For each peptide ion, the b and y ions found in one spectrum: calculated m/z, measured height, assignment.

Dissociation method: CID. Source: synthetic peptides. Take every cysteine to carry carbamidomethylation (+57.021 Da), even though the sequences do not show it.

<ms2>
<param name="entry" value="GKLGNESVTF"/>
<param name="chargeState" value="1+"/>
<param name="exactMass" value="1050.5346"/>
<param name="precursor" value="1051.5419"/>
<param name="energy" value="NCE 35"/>
<mz_values>299.208 356.229 366.202 453.234 470.272 582.277 599.315 686.347 696.320 753.341 785.415 866.425 886.463 994.520</mz_values>
<intensity_values>0.2 0.7 1.5 10.7 10.4 29.0 25.8 20.5 1.3 2.7 100.0 14.9 71.8 1.1</intensity_values>
<ion>"b3" "b4" "y3" "y4" "b5" "y5" "b6" "b7" "y6" "y7" "b8" "y8" "b9" "y9"</ion>
</ms2>

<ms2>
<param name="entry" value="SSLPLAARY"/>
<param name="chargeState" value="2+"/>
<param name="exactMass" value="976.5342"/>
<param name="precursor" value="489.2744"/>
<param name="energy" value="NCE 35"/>
<mz_values>175.071 182.081 288.155 297.174 338.182 345.700 385.208 398.737 402.242 409.219 445.758 480.257 498.292 569.329 593.341 640.366 690.393 796.468 803.477 890.509</mz_values>
<intensity_values>1.2 3.2 8.7 0.2 3.8 57.4 1.7 8.1 33.0 8.7 0.2 17.1 1.4 4.6 3.3 2.2 100.0 8.5 4.2 0.1</intensity_values>
<ion>"b2" "y1" "b3" "y5^2+" "y2" "y6^2+" "b4" "b8^2+" "y7^2+" "y3" "y8^2+" "y4" "b5" "b6" "y5" "b7" "y6" "b8" "y7" "y8"</ion>
</ms2>

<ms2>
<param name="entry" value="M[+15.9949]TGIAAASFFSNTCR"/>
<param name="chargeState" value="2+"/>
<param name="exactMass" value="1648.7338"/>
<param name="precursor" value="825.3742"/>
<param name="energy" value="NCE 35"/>
<mz_values>249.090 306.112 335.150 419.196 436.197 466.208 490.233 545.243 550.240 561.270 580.761 616.280 632.307 637.272 672.822 701.333 719.339 751.856 784.341 866.408 931.409 1013.476 1018.441 1089.478 1100.508 1160.515 1214.551 1231.552 1315.599 1344.636 1401.658 1475.629 1502.706</mz_values>
<intensity_values>6.9 4.1 5.1 13.7 11.2 0.7 11.0 1.1 29.7 8.6 2.1 2.9 14.3 57.9 1.8 21.6 10.2 3.1 78.1 12.5 48.7 19.5 100.0 77.7 11.3 70.6 10.2 67.1 3.9 6.3 8.1 3.3 2.0</intensity_values>
<ion>"b2" "b3" "y2" "b4" "y3" "y7^2+" "b5" "y9^2+" "y4" "b6" "y10^2+" "y11^2+" "b7" "y5" "y12^2+" "y13^2+" "b8" "y14^2+" "y6" "b9" "y7" "b10" "y8" "y9" "b11" "y10" "b12" "y11" "b13" "y12" "y13" "b14" "y14"</ion>
</ms2>

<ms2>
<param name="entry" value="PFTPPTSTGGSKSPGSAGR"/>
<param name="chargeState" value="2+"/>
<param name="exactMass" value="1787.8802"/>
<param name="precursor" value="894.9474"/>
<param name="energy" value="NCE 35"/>
<mz_values>303.178 346.176 390.210 443.229 447.231 452.236 531.270 540.282 544.284 623.309 625.310 631.316 641.329 673.837 700.346 722.363 728.361 743.862 759.411 772.887 779.381 807.892 829.409 846.421 846.443 886.430 903.464 943.452 960.486 1030.484 1061.533 1148.565 1158.579 1245.611 1249.613 1342.664 1346.666 1399.685 1443.719 1486.717 1544.766 1557.754 1614.776 1691.835</mz_values>
<intensity_values>0.1 1.4 0.1 0.1 0.8 0.4 0.2 0.2 8.1 0.7 1.0 5.8 0.4 4.7 0.5 100.0 1.2 0.1 1.3 22.4 0.1 0.1 0.9 2.3 2.3 12.3 1.4 0.4 4.1 0.3 3.9 2.6 2.6 2.5 1.5 0.1 4.7 0.2 7.8 0.2 0.9 0.3 0.2 0.1</intensity_values>
<ion>"y3" "b3" "y4" "b4" "y5" "y10^2+" "y12^2+" "b5" "y6" "b13^2+" "y14^2+" "y7" "b6" "y15^2+" "b15^2+" "y16^2+" "b7" "b16^2+" "y8" "y17^2+" "b17^2+" "b18^2+" "b8" "y18^2+" "y9" "b9" "y10" "b10" "y11" "b11" "y12" "y13" "b12" "b13" "y14" "b14" "y15" "b15" "y16" "b16" "y17" "b17" "b18" "y18"</ion>
</ms2>

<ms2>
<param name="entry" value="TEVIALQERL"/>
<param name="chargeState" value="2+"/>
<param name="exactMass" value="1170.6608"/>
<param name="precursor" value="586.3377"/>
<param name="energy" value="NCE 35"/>
<mz_values>231.098 288.203 330.166 365.216 417.246 421.758 443.250 471.293 514.287 520.790 535.814 545.304 627.371 658.388 729.425 755.430 842.509 884.472 941.578 1040.573 1070.620</mz_values>
<intensity_values>25.3 5.8 32.6 0.1 18.3 0.8 21.6 10.2 18.8 100.0 0.7 31.7 17.8 32.2 61.1 8.9 39.9 5.9 30.2 2.6 0.2</intensity_values>
<ion>"b2" "y2" "b3" "y6^2+" "y3" "y7^2+" "b4" "y8^2+" "b5" "b9^2+" "y9^2+" "y4" "b6" "y5" "y6" "b7" "y7" "b8" "y8" "b9" "y9"</ion>
</ms2>

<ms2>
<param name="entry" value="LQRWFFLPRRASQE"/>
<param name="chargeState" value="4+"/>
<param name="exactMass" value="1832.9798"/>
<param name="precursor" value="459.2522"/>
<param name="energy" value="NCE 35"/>
<mz_values>148.060 199.629 242.150 249.468 276.119 281.819 292.669 295.648 319.514 363.151 366.203 368.537 373.699 398.251 415.573 417.560 422.225 434.188 439.737 467.607 478.767 491.286 496.279 520.297 531.620 544.806 552.301 562.983 574.306 584.330 590.289 625.836 718.875 731.399 736.425 746.390 843.443 843.971 878.467</mz_values>
<intensity_values>1.1 0.3 1.7 0.4 0.4 0.1 1.8 0.5 0.1 0.2 3.3 0.7 0.5 1.2 1.6 1.1 3.8 0.2 1.8 0.3 5.6 0.3 0.3 0.6 44.7 0.9 26.0 8.1 100.0 1.1 0.6 5.7 1.9 0.7 0.1 0.3 0.1 0.1 0.3</intensity_values>
<ion>"y1" "b3^2+" "b2" "y6^3+" "y2" "y7^3+" "b4^2+" "y5^2+" "y8^3+" "y3" "b5^2+" "y9^3+" "y6^2+" "b3" "b9^3+" "y10^3+" "y7^2+" "y4" "b6^2+" "b10^3+" "y8^2+" "b11^3+" "b7^2+" "b12^3+" "y12^3+" "b8^2+" "y9^2+" "b13^3+" "y13^3+" "b4" "y5" "y10^2+" "y11^2+" "b5" "b11^2+" "y6" "y7" "b13^2+" "b6"</ion>
</ms2>

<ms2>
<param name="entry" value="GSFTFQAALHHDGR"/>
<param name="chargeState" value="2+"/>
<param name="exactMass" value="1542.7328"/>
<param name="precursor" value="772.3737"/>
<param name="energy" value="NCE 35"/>
<mz_values>232.140 292.129 347.167 393.177 403.207 484.226 502.755 540.245 576.289 599.294 621.285 626.813 656.807 668.304 685.318 700.347 734.369 739.341 743.863 805.406 810.378 876.443 923.462 1004.502 1060.521 1151.570 1197.580 1252.618 1312.607 1369.628 1399.687</mz_values>
<intensity_values>28.1 1.1 17.4 4.0 3.7 49.7 4.6 5.9 15.8 1.8 100.0 33.8 1.8 4.9 6.9 19.3 52.1 16.9 5.4 57.2 8.0 57.9 11.6 34.1 37.8 18.7 17.9 5.4 54.7 2.7 3.9</intensity_values>
<ion>"y2" "b3" "y3" "b4" "y7^2+" "y4" "y9^2+" "b5" "y10^2+" "b11^2+" "y5" "y11^2+" "b12^2+" "b6" "b13^2+" "y12^2+" "y6" "b7" "y13^2+" "y7" "b8" "y8" "b9" "y9" "b10" "y10" "b11" "y11" "b12" "b13" "y12"</ion>
</ms2>

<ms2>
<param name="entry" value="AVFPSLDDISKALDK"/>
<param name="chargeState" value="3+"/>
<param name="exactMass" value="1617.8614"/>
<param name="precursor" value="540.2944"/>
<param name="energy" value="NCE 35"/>
<mz_values>171.113 188.116 262.140 287.682 318.181 387.740 415.234 445.253 446.261 502.767 559.309 574.356 587.311 602.825 615.350 622.830 651.351 661.388 679.372 730.377 736.885 774.419 774.472 845.404 889.499 1004.526 1045.520 1117.610 1173.615</mz_values>
<intensity_values>12.1 0.1 0.1 0.1 16.1 1.1 0.7 0.6 0.4 1.0 0.5 0.2 0.1 5.2 0.1 0.1 100.0 0.2 0.4 0.3 1.0 1.8 1.8 0.2 0.2 0.1 0.1 0.1 0.1</intensity_values>
<ion>"b2" "y3^2+" "y2" "y5^2+" "b3" "y7^2+" "b4" "y8^2+" "y4" "y9^2+" "y10^2+" "y5" "b11^2+" "y11^2+" "b6" "b12^2+" "y12^2+" "y6" "b13^2+" "b7" "b14^2+" "y14^2+" "y7" "b8" "y8" "y9" "b10" "y10" "b11"</ion>
</ms2>

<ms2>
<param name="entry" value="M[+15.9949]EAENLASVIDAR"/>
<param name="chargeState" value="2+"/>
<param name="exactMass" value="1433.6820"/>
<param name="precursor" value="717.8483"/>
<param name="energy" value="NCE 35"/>
<mz_values>246.156 277.085 348.122 361.183 366.206 474.267 477.165 544.291 573.336 579.809 591.208 644.331 660.367 704.292 731.405 775.329 844.489 862.361 958.532 961.430 1074.514 1087.574 1158.611 1189.541 1260.578 1287.654</mz_values>
<intensity_values>28.4 12.8 17.1 29.9 0.2 46.2 13.9 1.1 26.5 0.4 9.5 0.7 78.6 37.0 100.0 21.6 30.0 7.2 40.7 13.2 15.9 31.8 28.7 12.6 2.7 1.4</intensity_values>
<ion>"y2" "b2" "b3" "y3" "y7^2+" "y4" "b4" "y10^2+" "y5" "y11^2+" "b5" "y12^2+" "y6" "b6" "y7" "b7" "y8" "b8" "y9" "b9" "b10" "y10" "y11" "b11" "b12" "y12"</ion>
</ms2>

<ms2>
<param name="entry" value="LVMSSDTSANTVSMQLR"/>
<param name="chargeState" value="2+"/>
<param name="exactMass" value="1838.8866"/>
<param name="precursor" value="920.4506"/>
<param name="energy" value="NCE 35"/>
<mz_values>288.203 344.200 416.262 431.232 510.269 518.264 547.302 553.785 604.309 633.291 634.334 705.338 733.403 734.339 748.854 814.374 821.371 834.450 863.909 892.408 948.493 1006.451 1019.530 1106.562 1107.499 1206.567 1207.610 1293.599 1322.637 1409.669 1424.640 1496.701 1552.698 1627.741 1665.782 1726.810</mz_values>
<intensity_values>3.6 1.0 13.4 1.7 0.1 1.2 15.9 0.2 0.5 6.1 100.0 0.7 19.0 14.9 2.3 16.2 5.8 16.4 1.4 9.0 31.5 6.6 23.2 24.6 21.2 23.6 31.8 5.1 10.9 7.8 5.1 8.0 3.1 2.8 3.6 0.1</intensity_values>
<ion>"y2" "b3" "y3" "b4" "y9^2+" "b5" "y4" "y10^2+" "y11^2+" "b6" "y5" "y13^2+" "y6" "b7" "y14^2+" "y15^2+" "b8" "y7" "y16^2+" "b9" "y8" "b10" "y9" "y10" "b11" "b12" "y11" "b13" "y12" "y13" "b14" "y14" "b15" "y15" "b16" "y16"</ion>
</ms2>

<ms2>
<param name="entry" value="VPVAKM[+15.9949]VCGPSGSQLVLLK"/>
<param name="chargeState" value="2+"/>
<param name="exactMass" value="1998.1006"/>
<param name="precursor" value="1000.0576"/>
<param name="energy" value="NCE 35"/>
<mz_values>296.197 367.234 373.281 472.349 495.329 521.319 528.272 549.830 585.433 642.364 643.815 679.379 707.844 713.492 741.433 764.387 800.524 813.921 816.944 852.463 857.545 870.463 901.463 927.005 944.578 950.523 958.485 1041.630 1055.538 1098.652 1142.570 1199.591 1258.682 1357.751 1414.682 1504.786 1527.766 1626.834 1632.881 1703.918 1739.918 1802.987 1853.002</mz_values>
<intensity_values>5.5 10.9 27.3 23.7 24.0 8.5 6.3 1.3 17.1 13.5 11.4 10.8 38.6 23.2 55.7 29.4 29.0 43.1 52.2 68.4 26.5 70.7 92.1 72.5 26.2 62.9 83.6 34.6 6.6 92.2 5.8 8.3 100.0 52.7 8.9 55.6 22.0 49.0 7.8 2.9 14.4 5.6 3.6</intensity_values>
<ion>"b3" "b4" "y3" "y4" "b5" "y10^2+" "b10^2+" "y11^2+" "y5" "b6" "b13^2+" "y13^2+" "b14^2+" "y6" "b7" "b15^2+" "y7" "b16^2+" "y15^2+" "y16^2+" "y8" "b17^2+" "b8" "b18^2+" "y9" "y18^2+" "b9" "y10" "b10" "y11" "b11" "b12" "y12" "y13" "b14" "y14" "b15" "b16" "y15" "y16" "b17" "y17" "b18"</ion>
</ms2>

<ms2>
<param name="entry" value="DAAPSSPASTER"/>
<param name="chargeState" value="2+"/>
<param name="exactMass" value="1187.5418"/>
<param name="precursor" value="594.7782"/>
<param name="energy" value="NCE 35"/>
<mz_values>175.119 187.071 258.108 304.162 330.669 355.161 374.185 405.209 417.701 442.193 466.228 492.241 501.746 529.225 537.265 563.278 626.278 660.331 697.315 747.363 784.347 834.395 885.395 931.448 1002.485 1014.437 1073.522</mz_values>
<intensity_values>0.1 2.2 5.5 0.4 0.1 0.5 0.1 0.6 0.1 0.7 100.0 0.9 16.4 3.0 0.2 0.2 0.1 6.3 0.4 2.0 0.8 1.3 0.3 25.0 0.7 0.2 0.1</intensity_values>
<ion>"y1" "b2" "b3" "y2" "y6^2+" "b4" "y7^2+" "y3" "y8^2+" "b5" "y9^2+" "y4" "y10^2+" "b6" "y11^2+" "y5" "b7" "y6" "b8" "y7" "b9" "y8" "b10" "y9" "y10" "b11" "y11"</ion>
</ms2>

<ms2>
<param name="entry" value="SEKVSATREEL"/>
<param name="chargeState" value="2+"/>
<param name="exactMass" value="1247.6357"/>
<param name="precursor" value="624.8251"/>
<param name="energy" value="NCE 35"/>
<mz_values>217.082 261.145 266.142 345.177 352.185 390.187 403.206 430.235 444.245 452.740 494.757 516.788 531.277 546.288 559.278 581.309 602.314 647.336 703.362 718.373 805.405 859.463 904.473 988.506 1032.568 1117.548</mz_values>
<intensity_values>1.5 0.3 0.1 8.9 0.3 0.9 0.1 0.6 43.5 0.2 4.2 54.0 5.9 6.1 28.4 2.0 6.3 12.8 1.5 15.7 100.0 3.3 48.9 2.2 3.2 0.3</intensity_values>
<ion>"b2" "y2" "b5^2+" "b3" "b7^2+" "y3" "y7^2+" "b8^2+" "b4" "y8^2+" "b9^2+" "y9^2+" "b5" "y4" "b10^2+" "y10^2+" "b6" "y5" "b7" "y6" "y7" "b8" "y8" "b9" "y9" "b10"</ion>
</ms2>

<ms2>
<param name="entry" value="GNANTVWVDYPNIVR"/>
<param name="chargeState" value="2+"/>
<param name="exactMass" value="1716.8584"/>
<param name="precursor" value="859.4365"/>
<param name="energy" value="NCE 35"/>
<mz_values>243.109 274.187 357.152 387.271 458.199 488.267 501.314 557.268 581.306 598.367 681.364 738.386 743.347 761.430 773.904 830.926 842.416 876.457 957.442 975.526 1120.506 1161.605 1217.559 1260.674 1331.601 1361.721 1444.686 1475.764 1543.754 1546.801</mz_values>
<intensity_values>0.1 2.7 0.8 0.9 1.8 0.3 1.5 9.2 1.0 47.1 0.9 1.8 7.1 33.0 1.9 1.1 14.8 45.7 9.6 38.3 16.1 100.0 0.5 12.4 0.5 3.5 4.7 0.9 4.2 0.2</intensity_values>
<ion>"b3" "y2" "b4" "y3" "b5" "y8^2+" "y4" "b6" "y9^2+" "y5" "y11^2+" "y12^2+" "b7" "y6" "y13^2+" "y14^2+" "b8" "y7" "b9" "y8" "b10" "y9" "b11" "y10" "b12" "y11" "b13" "y12" "b14" "y13"</ion>
</ms2>